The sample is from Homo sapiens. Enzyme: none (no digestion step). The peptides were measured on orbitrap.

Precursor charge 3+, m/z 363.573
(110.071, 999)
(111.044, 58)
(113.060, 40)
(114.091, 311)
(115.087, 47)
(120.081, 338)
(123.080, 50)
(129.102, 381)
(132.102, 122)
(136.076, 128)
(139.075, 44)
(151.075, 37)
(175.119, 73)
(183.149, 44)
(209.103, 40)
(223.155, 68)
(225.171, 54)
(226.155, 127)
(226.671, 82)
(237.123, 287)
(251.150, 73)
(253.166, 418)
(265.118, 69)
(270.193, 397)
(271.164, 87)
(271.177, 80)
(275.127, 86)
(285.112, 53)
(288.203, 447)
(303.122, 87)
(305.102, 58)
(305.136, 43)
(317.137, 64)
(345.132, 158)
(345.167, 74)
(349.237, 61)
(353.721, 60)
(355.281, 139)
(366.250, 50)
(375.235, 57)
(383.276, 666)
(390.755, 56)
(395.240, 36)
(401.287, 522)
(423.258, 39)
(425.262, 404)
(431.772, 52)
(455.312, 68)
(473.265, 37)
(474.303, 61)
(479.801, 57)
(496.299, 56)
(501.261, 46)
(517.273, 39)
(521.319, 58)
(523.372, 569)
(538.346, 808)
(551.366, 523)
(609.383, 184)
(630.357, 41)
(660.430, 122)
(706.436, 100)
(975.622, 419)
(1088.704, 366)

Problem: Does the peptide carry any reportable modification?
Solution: No modifications to list.

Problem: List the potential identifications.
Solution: IRLPAHLRL
Est. probability: 0.99
Not ruled out: nothing close

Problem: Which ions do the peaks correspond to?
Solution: y1 = 132.102; y2 = 288.203; y3 = 401.287; y4 = 538.346; y5 = 609.383; y6 = 706.436; y6(2+) = 353.721; y8 = 975.622; b2 = 270.193; b3 = 383.276; b5 = 551.366; y1-H2O = 114.091; y2-NH3 = 271.177; y4-NH3 = 521.319; y8-NH3(2+) = 479.801; b2-NH3 = 253.166; b3-NH3 = 366.250; a3 = 355.281; a5 = 523.372; parent = 1088.704; internal AH = 209.103; internal HL-CO = 223.155; internal HL = 251.150; imm. H = 110.071

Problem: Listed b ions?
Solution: b2, b3 and b5.

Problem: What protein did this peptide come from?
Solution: Transcription factor ETV6 (ETV6, P41212), residues 48 to 56.